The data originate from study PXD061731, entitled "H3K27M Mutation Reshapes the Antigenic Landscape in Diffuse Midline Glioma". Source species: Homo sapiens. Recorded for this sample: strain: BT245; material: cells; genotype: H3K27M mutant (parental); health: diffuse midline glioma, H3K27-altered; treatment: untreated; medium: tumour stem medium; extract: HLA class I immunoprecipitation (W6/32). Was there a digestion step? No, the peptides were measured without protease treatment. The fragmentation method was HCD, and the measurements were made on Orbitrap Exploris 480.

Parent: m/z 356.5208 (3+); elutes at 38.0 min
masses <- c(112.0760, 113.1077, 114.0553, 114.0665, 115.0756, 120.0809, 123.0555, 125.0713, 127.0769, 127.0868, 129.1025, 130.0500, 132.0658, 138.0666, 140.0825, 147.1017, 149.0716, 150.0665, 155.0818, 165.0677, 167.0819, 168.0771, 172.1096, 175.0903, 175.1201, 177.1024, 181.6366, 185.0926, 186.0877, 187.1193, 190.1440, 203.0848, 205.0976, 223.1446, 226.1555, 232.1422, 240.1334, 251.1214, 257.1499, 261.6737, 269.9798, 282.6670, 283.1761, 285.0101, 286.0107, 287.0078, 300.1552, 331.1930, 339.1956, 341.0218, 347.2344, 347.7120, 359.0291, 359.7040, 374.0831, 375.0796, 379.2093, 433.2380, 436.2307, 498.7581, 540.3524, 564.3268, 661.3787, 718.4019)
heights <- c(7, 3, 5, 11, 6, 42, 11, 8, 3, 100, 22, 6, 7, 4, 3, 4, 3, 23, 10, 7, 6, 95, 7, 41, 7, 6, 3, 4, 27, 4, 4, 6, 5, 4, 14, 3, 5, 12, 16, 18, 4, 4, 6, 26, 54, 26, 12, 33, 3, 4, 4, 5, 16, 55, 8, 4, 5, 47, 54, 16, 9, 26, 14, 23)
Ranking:
1. AMFGPKGFGR: 99%
Modifications: none
Formula: C49H74N14O11S
Monoisotopic mass: 1066.5382 Da
Error: +2.2 ppm
Explained intensity: 37%
Bond coverage: 9 of 9
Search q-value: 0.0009
Taxon: Homo sapiens
Measured neutral mass: 1066.541 Da
Order taken from the database: none
Peak assignments:
- 120.0809: immonium F
- 175.0903: a2
- 175.1201: y1
- 203.0848: b2
- 232.1422: y2
- 282.6670: y5++
- 283.1761: internal GPK
- 331.1930: y6++
- 359.7040: y7++
- 379.2093: y3
- 433.2380: y8++
- 436.2307: y4
- 498.7581: y9++
- 564.3268: y5
- 661.3787: y6
- 718.4019: y7